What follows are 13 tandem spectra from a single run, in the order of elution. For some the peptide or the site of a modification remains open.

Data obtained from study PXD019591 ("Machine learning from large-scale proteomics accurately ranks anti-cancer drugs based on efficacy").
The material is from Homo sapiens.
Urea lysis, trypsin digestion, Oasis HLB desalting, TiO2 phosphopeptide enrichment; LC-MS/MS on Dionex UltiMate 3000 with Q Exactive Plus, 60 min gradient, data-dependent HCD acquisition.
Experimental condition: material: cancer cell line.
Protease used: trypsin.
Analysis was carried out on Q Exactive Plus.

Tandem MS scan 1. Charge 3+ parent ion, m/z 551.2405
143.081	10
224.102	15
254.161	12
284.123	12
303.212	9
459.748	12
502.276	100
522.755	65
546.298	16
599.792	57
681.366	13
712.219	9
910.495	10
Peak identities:
y2 303.212
y5 546.298
y11(2+) 522.755
y13(2+) 599.792
b2 143.081
int. PGE 284.123
Call: AASGS[Phospho]PGPGEGSAGGEKR [65%]; or AAS[Phospho]GSPGPGEGSAGGEKR [25%]
These differ only in where the modification sits.
Source protein: Transcription intermediary factor 1-beta (TRIM28, Q13263); Taxon: Homo sapiens; Neutral mass: 1650.700 Da

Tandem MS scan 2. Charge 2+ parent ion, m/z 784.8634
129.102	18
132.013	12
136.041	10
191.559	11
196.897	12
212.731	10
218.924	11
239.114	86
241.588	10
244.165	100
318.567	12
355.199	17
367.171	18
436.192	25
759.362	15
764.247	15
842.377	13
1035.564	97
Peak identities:
y2 244.165
y9 1035.564
b2 239.114
b3 367.171
y1-H2O 129.102
y3-NH3 355.199
b4-H3PO4 436.192
Call: THQS[Phospho]PPQQNVQPK [90%]
Calculated mass: 1567.7144 Da; Explained intensity: 73%; Bonds covered: 4 of 12; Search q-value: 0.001; Source protein: Bromodomain-containing protein 4 (BRD4, O60885); Taxon: Homo sapiens; Neutral mass: 1567.712 Da

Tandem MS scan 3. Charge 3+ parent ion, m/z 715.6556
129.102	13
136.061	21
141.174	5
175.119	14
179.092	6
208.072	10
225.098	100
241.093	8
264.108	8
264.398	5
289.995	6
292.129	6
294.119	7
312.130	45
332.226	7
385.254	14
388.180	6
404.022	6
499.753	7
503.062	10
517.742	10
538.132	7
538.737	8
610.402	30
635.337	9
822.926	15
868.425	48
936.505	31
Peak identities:
y1 175.119
y3 385.254
y5 610.402
y8(2+) 517.742
b2 225.098
b3 312.130
y8-H3PO4 936.505
y16-H3PO4(2+) 868.425
b3-H2O 294.119
Call: SHSPGTSNQSQPC[Carbamidomethyl]S[Phospho]PKPIR [90%]
Calculated mass: 2143.9470 Da; Explained intensity: 65%; Bonds covered: 6 of 18; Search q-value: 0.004; Source protein: mRNA (2'-O-methyladenosine-N(6)-)-methyltransferase (PCIF1, Q9H4Z3); Taxon: Homo sapiens; Neutral mass: 2143.945 Da

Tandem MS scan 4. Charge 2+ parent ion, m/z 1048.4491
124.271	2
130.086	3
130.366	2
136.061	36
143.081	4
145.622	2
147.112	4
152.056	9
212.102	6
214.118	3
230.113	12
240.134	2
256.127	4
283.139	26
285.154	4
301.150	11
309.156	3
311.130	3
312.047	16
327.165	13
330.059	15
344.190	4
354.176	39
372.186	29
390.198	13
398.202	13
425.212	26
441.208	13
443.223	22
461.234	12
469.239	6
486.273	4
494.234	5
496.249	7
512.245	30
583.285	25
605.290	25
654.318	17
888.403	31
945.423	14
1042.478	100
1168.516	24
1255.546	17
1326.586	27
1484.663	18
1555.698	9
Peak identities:
y1 147.112
y4 390.198
y5 461.234
y7 605.290
y10 888.403
y11 945.423
y12 1042.478
b2 143.081
b3 230.113
b4 301.150
b5 372.186
b6 443.223
y1-NH3 130.086
y14-H3PO4 1168.516
y15-H3PO4 1255.546
y16-H3PO4 1326.586
y18-H3PO4 1484.663
y19-H3PO4 1555.698
b3-H2O 212.102
b4-H2O 283.139
b5-H2O 354.176
b6-H2O 425.212
b7-H2O 496.249
b8-H2O 583.285
b9-H2O 654.318
a5 344.190
int. AAA 214.118
int. AAAA 285.154
int. PGPG 309.156
Call: AASAAAASAASGS[Phospho]PGPGEGSAGGEK [90%]; or AASAAAASAAS[Phospho]GSPGPGEGSAGGEK [10%]
These differ only in where the modification sits.
Calculated mass: 2094.8855 Da; Explained intensity: 75%; Bonds covered: 12 of 24; Source protein: Transcription intermediary factor 1-beta (TRIM28, Q13263); Taxon: Homo sapiens; Neutral mass: 2094.884 Da

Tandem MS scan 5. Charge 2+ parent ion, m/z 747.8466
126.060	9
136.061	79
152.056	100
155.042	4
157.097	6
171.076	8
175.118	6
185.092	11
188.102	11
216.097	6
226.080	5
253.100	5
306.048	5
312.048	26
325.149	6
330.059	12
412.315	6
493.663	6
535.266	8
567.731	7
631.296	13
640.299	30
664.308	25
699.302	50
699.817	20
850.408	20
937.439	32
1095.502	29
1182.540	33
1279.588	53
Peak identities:
y1 175.118
y4 535.266
y5 664.308
y7 850.408
y8 937.439
y10 1095.502
y11 1182.540
y12 1279.588
y12(2+) 640.299
b2 216.097
y12-H2O(2+) 631.296
a2 188.102
int. PS-CO 157.097
int. PS 185.092
Call: NTPSGTSSVETQMR [99%]
Calculated mass: 1493.6780 Da; Explained intensity: 45%; Bonds covered: 8 of 13; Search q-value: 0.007; Source protein: GRB2-associated-binding protein 1 (GAB1, Q13480); Taxon: Homo sapiens; Neutral mass: 1493.679 Da

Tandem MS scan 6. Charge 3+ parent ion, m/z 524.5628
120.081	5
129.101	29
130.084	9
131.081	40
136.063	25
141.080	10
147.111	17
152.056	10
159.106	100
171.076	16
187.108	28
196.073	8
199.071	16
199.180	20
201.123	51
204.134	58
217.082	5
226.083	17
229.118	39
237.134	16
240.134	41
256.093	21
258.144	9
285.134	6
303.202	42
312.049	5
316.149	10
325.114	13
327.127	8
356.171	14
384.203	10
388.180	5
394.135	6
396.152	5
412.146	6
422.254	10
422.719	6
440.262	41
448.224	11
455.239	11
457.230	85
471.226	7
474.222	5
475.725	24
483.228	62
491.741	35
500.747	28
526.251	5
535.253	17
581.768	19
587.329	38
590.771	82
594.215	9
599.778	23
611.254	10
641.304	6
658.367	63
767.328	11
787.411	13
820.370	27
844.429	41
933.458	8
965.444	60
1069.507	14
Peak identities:
y1 147.111
y2 204.134
y3 303.202
y4 440.262
y5 587.329
y6 658.367
y7 787.411
y8 844.429
y8(2+) 422.719
b3 258.144
b5 474.222
y1-H2O 129.101
y1-NH3 130.084
y2-NH3 187.108
y4-H2O 422.254
y9-H3PO4(2+) 457.230
y10-H3PO4(2+) 500.747
b3-H2O 240.134
a2 131.081
int. SVE 316.149
int. AFH 356.171
int. FHV 384.203
int. AFHV 455.239
F immonium 120.081
Call: ASVESSS[Phospho]GEAFHVGK [85%]; or ASVESS[Phospho]SGEAFHVGK [10%]
These differ only in where the modification sits.
Calculated mass: 1570.6665 Da; Explained intensity: 44%; Bonds covered: 10 of 14; Source protein: Alpha-2-HS-glycoprotein (AHSG, P12763); Taxon: Bos taurus; Neutral mass: 1570.667 Da

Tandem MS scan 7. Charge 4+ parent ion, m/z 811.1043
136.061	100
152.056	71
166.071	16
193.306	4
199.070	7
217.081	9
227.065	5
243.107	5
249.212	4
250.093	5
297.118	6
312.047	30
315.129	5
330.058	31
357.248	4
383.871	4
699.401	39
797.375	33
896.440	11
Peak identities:
y3 357.248
y7 797.375
y8 896.440
b3 315.129
y7-H3PO4 699.401
b3-H2O 297.118
Call: EANLQQNEEKN[Deamidated]HSDSSTSESEVS[Phospho]SVSPLK [20%]; or EANLQQN[Deamidated]EEKNHSDSSTSESEVS[Phospho]SVSPLK [20%]; or EANLQQNEEKNHSDSSTSESEVSSVS[Phospho]PLK at M+1 [5%]; or EANLQQ[Deamidated]NEEKNHSDSSTSESEVS[Phospho]SVSPLK [5%]
Neutral mass: 3240.388 Da

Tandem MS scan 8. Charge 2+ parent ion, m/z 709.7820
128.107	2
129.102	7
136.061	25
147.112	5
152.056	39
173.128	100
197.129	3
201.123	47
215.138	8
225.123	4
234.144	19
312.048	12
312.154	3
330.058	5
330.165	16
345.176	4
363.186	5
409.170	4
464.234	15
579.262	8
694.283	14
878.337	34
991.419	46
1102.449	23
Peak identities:
y1 147.112
y2 234.144
y3 363.186
y4 464.234
y5 579.262
y6 694.283
b2 201.123
b3 330.165
y1-H2O 129.102
y3-H2O 345.176
y8-H3PO4 878.337
y9-H3PO4 991.419
b3-H2O 312.154
a2 173.128
Call: SLELS[Phospho]DDDTESK [99%]
Calculated mass: 1417.5498 Da; Explained intensity: 72%; Bonds covered: 8 of 11; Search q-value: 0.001; Source protein: Myosin-10 (MYH10, P35580); Taxon: Homo sapiens; Neutral mass: 1417.549 Da

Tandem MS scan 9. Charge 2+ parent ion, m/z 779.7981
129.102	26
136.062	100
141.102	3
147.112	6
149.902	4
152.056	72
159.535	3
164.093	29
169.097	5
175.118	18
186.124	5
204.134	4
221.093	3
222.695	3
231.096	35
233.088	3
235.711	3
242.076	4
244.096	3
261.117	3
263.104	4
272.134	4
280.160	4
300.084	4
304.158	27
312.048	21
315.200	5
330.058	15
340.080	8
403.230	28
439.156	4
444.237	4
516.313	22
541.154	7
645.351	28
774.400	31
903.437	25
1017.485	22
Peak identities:
y1 175.118
y2 304.158
y3 403.230
y4 516.313
y5 645.351
y6 774.400
y7 903.437
y8 1017.485
b3-H2O 242.076
Call: SGDS[Phospho]DNEEELVER [70%]; or S[Phospho]GDSDNEEELVER [30%]
These differ only in where the modification sits.
Source protein: RNA-binding protein 5 (RBM5, P52756); Taxon: Homo sapiens; Neutral mass: 1557.582 Da

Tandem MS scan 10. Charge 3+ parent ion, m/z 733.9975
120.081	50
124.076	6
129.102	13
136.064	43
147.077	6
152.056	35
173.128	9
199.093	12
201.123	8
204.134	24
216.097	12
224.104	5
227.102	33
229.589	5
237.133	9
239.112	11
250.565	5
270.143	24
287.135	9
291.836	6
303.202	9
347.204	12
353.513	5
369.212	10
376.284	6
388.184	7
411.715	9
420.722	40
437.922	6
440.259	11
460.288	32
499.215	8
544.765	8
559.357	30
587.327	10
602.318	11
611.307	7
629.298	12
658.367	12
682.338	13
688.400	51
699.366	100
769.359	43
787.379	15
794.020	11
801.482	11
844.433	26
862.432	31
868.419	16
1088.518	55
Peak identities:
y3 347.204
y4 460.288
y5 559.357
y6 688.400
y7 801.482
b2 216.097
b3 287.135
b4 388.184
Call: SQATSPGQT[Phospho]N[Deamidated]GDSSLEVLATR [80%]
Neutral mass: 2198.971 Da
Likely also present: HTFSGVASVES[Phospho]SSGEAFHVGK/3 at m/z 734.00, with y2 204.134, y3 303.202, y4 440.259, y5 587.327, y6 658.367, b8 787.379, y8 844.433

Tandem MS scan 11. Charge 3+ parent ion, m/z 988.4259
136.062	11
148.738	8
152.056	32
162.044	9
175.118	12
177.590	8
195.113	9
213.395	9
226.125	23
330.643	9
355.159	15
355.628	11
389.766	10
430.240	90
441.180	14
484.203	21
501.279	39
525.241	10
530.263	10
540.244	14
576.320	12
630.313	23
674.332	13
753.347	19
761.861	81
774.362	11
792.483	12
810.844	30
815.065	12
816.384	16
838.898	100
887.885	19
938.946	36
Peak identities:
y1 175.118
y4 430.240
y5 501.279
y6 630.313
y8 816.384
y15(2+) 810.844
y17(2+) 887.885
y15-H3PO4(2+) 761.861
y17-H3PO4(2+) 838.898
b4-H2O 441.180
b5-H2O 540.244
int. PP 195.113
int. PQE 355.159
int. PQEE 484.203
Call: MPETVPQEEM[Oxidation]PGPPLNS[Phospho]ESGEEAPTGR at M+1 [90%]
Calculated mass: 2961.2409 Da; Explained intensity: 64%; Bonds covered: 7 of 26; Source protein: DNA-directed RNA polymerase I subunit RPA34 (POLR1G, O15446); Taxon: Homo sapiens; Neutral mass: 2962.256 Da (M+1 peak)

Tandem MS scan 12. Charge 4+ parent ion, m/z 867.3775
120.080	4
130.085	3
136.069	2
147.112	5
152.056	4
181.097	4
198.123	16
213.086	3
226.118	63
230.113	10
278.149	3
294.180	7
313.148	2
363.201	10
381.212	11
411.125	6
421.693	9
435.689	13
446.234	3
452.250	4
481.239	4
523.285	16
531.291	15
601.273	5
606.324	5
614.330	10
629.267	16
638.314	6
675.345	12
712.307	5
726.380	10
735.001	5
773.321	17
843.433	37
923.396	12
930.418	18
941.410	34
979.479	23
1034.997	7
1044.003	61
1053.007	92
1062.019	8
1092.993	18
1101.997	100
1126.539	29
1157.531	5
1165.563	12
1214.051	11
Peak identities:
y1 147.112
y2 294.180
y3 381.212
y4 452.250
y5 523.285
y6 638.314
y8 930.418
y10 1126.539
y19(2+) 1101.997
y19(3+) 735.001
b2 230.113
b3 411.125
y1-NH3 130.085
y3-H2O 363.201
y19-H3PO4(2+) 1053.007
y19-H2O(2+) 1092.993
y21-H3PO4(2+) 1165.563
b2-NH3 213.086
b3-H3PO4 313.148
b6-H3PO4 606.324
b7-H3PO4 773.321
b9-H3PO4 941.410
int. PQ-CO 198.123
int. PQ 226.118
int. PPVS[Phospho]PA 629.267
int. PTEERL 726.380
F immonium 120.080
Call: TQT[Phospho]PPVS[Phospho]PAPQPTEERLPSS[Phospho]PVYEDAASFK [70%]; or TQT[Phospho]PPVS[Phospho]PAPQPTEERLPS[Phospho]SPVYEDAASFK [15%]
These differ only in where the modification sits.
Source protein: Src substrate cortactin (CTTN, Q14247); Taxon: Homo sapiens; Neutral mass: 3465.481 Da

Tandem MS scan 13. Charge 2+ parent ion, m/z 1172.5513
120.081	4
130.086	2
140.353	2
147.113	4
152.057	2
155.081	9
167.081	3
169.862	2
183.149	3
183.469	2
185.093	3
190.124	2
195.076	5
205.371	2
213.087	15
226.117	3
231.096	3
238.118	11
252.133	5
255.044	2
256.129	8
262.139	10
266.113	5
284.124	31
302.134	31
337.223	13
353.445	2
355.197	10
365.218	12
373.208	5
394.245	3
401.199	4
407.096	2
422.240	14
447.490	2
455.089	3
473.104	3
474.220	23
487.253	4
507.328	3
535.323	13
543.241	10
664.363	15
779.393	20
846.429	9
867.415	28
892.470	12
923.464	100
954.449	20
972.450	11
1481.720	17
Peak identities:
y1 147.113
y2 262.139
y4 474.220
y18(2+) 972.450
b2 231.096
b3 302.134
b4 401.199
y1-NH3 130.086
y5-H3PO4 543.241
y8-H3PO4 867.415
y9-H3PO4 954.449
y14-H3PO4 1481.720
y16-H3PO4(2+) 846.429
y18-H3PO4(2+) 923.464
b2-H2O 213.087
b3-H2O 284.124
a4 373.208
int. PG 155.081
int. SP-H2O 167.081
int. SP 185.093
int. PGP 252.133
int. PGPL 365.218
int. PGPLG 422.240
int. PGPLGI 535.323
Call: ETAVPGPLGIEDISPNLS[Phospho]PDDK [98%]
Calculated mass: 2343.0883 Da; Explained intensity: 73%; Bonds covered: 6 of 21; Source protein: TP53-binding protein 1 (TP53BP1, Q12888); Taxon: Homo sapiens; Neutral mass: 2343.088 Da